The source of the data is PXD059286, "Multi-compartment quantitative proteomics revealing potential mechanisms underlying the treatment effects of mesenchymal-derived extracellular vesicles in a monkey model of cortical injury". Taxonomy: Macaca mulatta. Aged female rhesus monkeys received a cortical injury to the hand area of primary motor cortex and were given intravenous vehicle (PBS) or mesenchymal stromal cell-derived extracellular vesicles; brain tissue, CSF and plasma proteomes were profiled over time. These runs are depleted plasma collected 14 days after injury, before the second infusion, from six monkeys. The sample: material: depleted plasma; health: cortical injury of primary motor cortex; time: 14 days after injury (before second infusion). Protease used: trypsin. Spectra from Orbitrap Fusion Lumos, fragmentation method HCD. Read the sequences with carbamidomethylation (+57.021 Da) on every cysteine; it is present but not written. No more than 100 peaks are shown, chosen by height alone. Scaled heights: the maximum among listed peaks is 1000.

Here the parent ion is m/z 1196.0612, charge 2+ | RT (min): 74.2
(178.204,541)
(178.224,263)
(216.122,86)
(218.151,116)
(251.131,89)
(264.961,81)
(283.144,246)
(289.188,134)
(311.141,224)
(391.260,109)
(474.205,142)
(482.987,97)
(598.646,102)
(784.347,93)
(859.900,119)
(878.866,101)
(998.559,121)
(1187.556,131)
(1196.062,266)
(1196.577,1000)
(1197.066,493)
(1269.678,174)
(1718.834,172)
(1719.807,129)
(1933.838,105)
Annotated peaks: 218.151 [y2], 283.144 [a2], 289.188 [y3], 311.141 [b2], 474.205 [b3], 998.559 [y10], 1187.556 [precursor-NH3 2+], 1196.062 [precursor 2+], 1269.678 [y13], 1718.834 [y17]
Proposed peptides: {"YFYAQGNYDAAERGPGGVWAAK": "90%"}
Formula: C110H151N29O32
Matched intensity: 34%
Bond coverage: 7 of 21
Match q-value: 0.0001
Observed mass: 2390.108 Da
Residues the ladder does not order: Y1-F2, A4-Q5, G6-D9, A10-E12, R13-W19, A21-K22